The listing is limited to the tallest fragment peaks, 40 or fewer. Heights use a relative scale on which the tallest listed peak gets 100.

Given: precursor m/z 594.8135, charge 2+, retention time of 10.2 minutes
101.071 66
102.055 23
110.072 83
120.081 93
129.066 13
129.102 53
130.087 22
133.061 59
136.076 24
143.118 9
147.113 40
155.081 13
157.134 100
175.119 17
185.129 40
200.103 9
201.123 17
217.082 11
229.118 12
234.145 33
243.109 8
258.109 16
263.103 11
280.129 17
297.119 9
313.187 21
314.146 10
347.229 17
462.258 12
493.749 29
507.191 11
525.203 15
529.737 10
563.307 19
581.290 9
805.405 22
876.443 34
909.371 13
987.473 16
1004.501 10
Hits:
* ALQANQTDISK [near certain]
Modifications: none | Precursor mass error: -1.8 ppm | Bonds covered: 8 of 10 | Protein's organism: Saccharomyces cerevisiae
What each peak is:
147.113  y1
234.145  y2
347.229  y3
462.258  y4
563.307  y5
805.405  y7
876.443  y8
1004.501  y9
185.129  b2
313.187  b3
129.102  y1-18
130.087  y1-17
987.473  y9-17
493.749  y9-18^2
157.134  a2
314.146  int(QAN)
101.071  imm(Q)

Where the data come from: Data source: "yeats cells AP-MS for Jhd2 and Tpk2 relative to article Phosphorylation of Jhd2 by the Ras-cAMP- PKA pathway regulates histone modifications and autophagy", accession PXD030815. In terms of species, the sample is from Saccharomyces cerevisiae. Sample details: material: affinity-purified protein complexes from cell lysate; medium: YPD rich medium; time: grown to OD600 1.0; extract: anti-FLAG or IgG bead affinity purification, on-bead trypsin digest. The proteins had been digested by trypsin. Spectra were acquired by HCD fragmentation; the instrument was Q Exactive HF.